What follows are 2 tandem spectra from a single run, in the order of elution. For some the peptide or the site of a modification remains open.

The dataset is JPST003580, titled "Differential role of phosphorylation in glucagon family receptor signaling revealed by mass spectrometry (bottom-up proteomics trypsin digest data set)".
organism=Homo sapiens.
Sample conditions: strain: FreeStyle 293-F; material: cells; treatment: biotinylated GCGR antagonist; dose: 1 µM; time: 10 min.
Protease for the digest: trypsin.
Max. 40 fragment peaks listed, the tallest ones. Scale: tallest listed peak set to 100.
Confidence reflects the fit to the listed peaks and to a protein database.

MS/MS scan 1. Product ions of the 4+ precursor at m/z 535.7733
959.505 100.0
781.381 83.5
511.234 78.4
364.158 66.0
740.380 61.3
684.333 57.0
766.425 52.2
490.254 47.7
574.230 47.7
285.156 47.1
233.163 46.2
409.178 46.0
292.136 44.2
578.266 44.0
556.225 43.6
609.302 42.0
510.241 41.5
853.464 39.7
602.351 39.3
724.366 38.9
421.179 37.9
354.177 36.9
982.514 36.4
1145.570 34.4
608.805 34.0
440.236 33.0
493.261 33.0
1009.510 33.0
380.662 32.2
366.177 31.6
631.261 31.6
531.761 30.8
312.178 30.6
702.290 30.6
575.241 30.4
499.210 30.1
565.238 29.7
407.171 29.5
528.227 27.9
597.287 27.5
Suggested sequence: HPDSHQLFIGNLPH[+57.0215]EVDK
Estimated probability: 35%
Annotated peaks: {"490.254": "y4+", "556.225": "b5-H2O+", "574.230": "b5+", "684.333": "y5+", "702.290": "b6+", "781.381": "y6+"}

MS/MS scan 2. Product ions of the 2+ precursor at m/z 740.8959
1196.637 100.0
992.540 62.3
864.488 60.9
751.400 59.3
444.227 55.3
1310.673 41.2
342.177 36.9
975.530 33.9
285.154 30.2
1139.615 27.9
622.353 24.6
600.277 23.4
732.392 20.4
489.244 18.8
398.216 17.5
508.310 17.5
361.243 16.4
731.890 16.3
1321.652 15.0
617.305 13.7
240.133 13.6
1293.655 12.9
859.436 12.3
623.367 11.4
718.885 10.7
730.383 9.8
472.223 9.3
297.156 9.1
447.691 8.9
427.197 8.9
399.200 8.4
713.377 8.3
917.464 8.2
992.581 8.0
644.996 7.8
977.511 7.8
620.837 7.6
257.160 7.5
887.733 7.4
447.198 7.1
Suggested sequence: [+57.0215]-LNGFQLENFTLK
Estimated probability: 90%
Annotated peaks: {"257.160": "a2+", "285.154": "b2+", "342.177": "b3+", "361.243": "y3+", "447.198": "int NGFQ", "472.223": "b4-NH3+", "489.244": "b4+", "508.310": "y4+", "600.277": "b5-NH3+", "617.305": "b5+", "622.353": "y5+", "730.383": "b6+", "731.890": "precursor-H2O++", "732.392": "precursor-NH3++", "751.400": "y6+", "859.436": "b7+", "864.488": "y7+", "975.530": "y8-NH3+", "992.540": "y8+", "1139.615": "y9+", "1196.637": "y10+", "1293.655": "y11-NH3+", "1310.673": "y11+"}